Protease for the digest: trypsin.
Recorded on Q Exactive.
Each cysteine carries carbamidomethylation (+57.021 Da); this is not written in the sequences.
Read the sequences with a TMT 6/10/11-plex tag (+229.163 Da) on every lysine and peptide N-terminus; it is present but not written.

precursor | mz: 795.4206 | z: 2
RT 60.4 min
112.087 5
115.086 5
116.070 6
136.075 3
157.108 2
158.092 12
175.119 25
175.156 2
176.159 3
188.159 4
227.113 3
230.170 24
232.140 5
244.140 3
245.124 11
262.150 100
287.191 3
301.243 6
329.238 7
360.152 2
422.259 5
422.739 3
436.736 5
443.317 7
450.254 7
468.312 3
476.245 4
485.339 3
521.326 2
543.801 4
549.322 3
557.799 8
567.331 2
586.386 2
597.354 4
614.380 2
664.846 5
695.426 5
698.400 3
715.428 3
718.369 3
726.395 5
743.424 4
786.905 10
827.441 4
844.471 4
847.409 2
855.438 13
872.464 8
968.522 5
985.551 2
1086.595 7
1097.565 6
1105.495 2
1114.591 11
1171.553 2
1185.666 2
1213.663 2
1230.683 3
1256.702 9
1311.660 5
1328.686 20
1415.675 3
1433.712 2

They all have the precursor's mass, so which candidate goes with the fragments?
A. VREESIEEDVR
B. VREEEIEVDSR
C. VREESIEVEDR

B

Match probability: 99%
Fragment matches: 112.087 imm R-17, 157.108 y1-18, 158.092 y1-17, 175.119 y1, 230.170 whole tag, 244.140 y2-18, 245.124 y2-17, 262.150 y2, 301.243 a1, 329.238 b1, 360.152 y3-17, 436.736 b5^2, 468.312 b2-17, 476.245 y4, 485.339 b2, 557.799 b7^2, 586.386 a3, 597.354 b3-17, 614.380 b3, 664.846 b9^2, 715.428 a4, 718.369 y6, 726.395 b4-17, 743.424 b4, 786.905 precursor-17^2, 844.471 a5, 847.409 y7, 855.438 b5-17, 872.464 b5, 968.522 b6-17, 985.551 b6, 1086.595 a7, 1097.565 b7-17, 1105.495 y9, 1114.591 b7, 1185.666 a8, 1213.663 b8, 1311.660 b9-17, 1328.686 b9